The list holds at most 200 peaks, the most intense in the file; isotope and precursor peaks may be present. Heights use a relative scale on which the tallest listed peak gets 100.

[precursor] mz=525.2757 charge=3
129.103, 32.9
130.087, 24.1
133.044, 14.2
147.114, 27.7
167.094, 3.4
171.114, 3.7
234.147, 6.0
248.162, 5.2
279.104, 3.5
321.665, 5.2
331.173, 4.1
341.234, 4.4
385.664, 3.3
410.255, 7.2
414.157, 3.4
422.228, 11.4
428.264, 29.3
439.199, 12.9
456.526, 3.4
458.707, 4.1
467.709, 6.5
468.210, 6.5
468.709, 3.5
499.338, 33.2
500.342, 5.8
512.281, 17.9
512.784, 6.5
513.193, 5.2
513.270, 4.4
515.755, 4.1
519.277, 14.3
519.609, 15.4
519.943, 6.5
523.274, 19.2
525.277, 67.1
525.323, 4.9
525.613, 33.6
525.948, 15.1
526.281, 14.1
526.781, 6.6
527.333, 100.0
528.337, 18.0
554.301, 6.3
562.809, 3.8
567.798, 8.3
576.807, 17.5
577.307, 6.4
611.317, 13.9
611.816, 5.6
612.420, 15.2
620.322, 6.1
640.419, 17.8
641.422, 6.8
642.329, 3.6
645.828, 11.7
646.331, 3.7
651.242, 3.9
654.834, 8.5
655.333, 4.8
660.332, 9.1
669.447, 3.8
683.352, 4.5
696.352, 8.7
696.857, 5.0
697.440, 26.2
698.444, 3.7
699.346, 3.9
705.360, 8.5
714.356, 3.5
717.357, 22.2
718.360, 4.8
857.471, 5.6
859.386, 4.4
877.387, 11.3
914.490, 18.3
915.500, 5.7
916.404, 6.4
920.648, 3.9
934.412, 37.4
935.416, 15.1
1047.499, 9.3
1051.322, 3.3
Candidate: RALSVLGC[Carbamidomethyl]GHTSSTK (confidence 0.99)
Modifications: carbamidomethylation on C8
Elemental formula: C64H112N22O22S
Monoisotopic mass: 1572.8042 Da
Precursor error: +0.7 ppm
Matched intensity: 87%
Bond coverage: 12 of 14
Measured neutral mass: 1572.805 Da
Peptide ends: one end was not made by the enzyme
Annotation: 129.103: y1-H2O; 130.087: y1-NH3; 133.044: immonium C(cam); 147.114: y1; 171.114: internal LG; 248.162: y2; 321.665: y6-H2O(2+); 341.234: b3; 410.255: b4-H2O; 422.228: y4; 428.264: b4; 439.199: y8(2+); 458.707: y9-H2O(2+); 467.709: y9(2+); 468.210: y9(2+)+i; 468.709: y9(2+)+2i; 499.338: a5; 500.342: a5+i; 519.277: p-H2O(3+); 519.609: p-NH3(3+); 519.943: p-NH3(3+)+i; 523.274: y5; 525.277: p(3+); 525.613: p(3+)+i; 525.948: p(3+)+2i; 526.281: p(3+)+3i; 527.333: b5; 528.337: b5+i; 567.798: b11-H2O(2+); 576.807: b11(2+); 577.307: b11(2+)+i; 611.317: b12-H2O(2+); 611.816: b12-H2O(2+)+i; 612.420: a6; 620.322: b12(2+); 640.419: b6; 641.422: b6+i; 642.329: y6-H2O; 654.834: b13-H2O(2+); 655.333: b13-H2O(2+)+i; 660.332: y6; 669.447: a7; 697.440: b7; 698.444: b7+i; 699.346: y7-H2O; 705.360: b14-H2O(2+); 714.356: b14(2+); 717.357: y7; 718.360: y7+i; 857.471: b8; 859.386: y8-H2O; 877.387: y8; 914.490: b9; 915.500: b9+i; 916.404: y9-H2O; 934.412: y9; 935.416: y9+i; 1047.499: y10

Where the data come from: Digestion: trypsin. The instrument was Orbitrap Exploris 480, and the fragmentation method was HCD.